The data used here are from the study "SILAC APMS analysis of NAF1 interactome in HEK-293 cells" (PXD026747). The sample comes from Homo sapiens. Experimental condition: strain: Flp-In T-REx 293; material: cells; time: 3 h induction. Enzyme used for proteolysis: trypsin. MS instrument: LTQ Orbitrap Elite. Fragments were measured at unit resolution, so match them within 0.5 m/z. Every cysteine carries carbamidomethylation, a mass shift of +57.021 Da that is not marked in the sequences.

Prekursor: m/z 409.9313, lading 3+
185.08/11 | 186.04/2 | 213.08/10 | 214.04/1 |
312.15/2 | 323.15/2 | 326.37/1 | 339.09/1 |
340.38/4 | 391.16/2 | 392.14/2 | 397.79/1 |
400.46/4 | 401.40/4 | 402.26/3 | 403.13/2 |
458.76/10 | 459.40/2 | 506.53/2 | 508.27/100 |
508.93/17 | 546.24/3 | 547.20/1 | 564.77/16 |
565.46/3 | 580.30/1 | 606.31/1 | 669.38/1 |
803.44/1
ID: no peptide assigned
Measured neutral mass: 1226.772 Da